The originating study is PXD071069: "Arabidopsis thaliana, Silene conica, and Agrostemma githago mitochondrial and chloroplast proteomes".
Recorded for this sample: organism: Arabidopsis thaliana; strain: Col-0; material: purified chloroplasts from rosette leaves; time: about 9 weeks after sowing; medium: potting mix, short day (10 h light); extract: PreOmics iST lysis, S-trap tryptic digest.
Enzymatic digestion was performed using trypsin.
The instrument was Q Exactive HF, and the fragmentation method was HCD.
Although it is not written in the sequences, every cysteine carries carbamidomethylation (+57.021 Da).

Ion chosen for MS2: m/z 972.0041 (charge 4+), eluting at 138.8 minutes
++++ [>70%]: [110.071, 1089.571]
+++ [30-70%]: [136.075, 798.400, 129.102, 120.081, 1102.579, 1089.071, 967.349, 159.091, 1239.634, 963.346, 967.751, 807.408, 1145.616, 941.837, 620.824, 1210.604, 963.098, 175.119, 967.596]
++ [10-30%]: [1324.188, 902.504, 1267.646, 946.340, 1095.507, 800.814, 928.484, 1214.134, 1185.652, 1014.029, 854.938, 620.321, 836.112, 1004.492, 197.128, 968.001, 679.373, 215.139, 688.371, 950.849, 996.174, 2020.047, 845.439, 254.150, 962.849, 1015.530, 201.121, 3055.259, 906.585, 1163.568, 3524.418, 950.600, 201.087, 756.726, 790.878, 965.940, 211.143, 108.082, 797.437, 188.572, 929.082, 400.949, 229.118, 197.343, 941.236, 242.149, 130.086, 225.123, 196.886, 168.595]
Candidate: MIYRPDNGEILGVHIFGLHAADLIHEASNAIALGTR (90%)
Mods: none | Monoisotopic mass: 3884.0156 Da | Mass error: -7.3 ppm | Intensity explained: 44% | Bonds covered: 9 of 35
Fragment assignments: Imm-H = 110.071 | Imm-F = 120.081 | Imm-Y = 136.075 | y_1 = 175.119 | int. ALG = 242.149 | y_12 2+ = 620.321 | y_12 2+ M+1 = 620.824 | b_14 2+ = 798.400 | b_22 3+ = 807.408 | b_15 2+ = 854.938 | y_9 = 902.504 | b_16 2+ = 928.484 | precursor-NH3 4+ = 967.751 | precursor-NH3 4+ M+1 = 968.001 | y_20 2+ = 1015.530 | y_21 2+ = 1089.071 | y_21 2+ M+1 = 1089.571 | y_11 = 1102.579 | y_22 2+ = 1145.616 | b_22 2+ = 1210.604 | y_23 2+ = 1214.134 | y_12 = 1239.634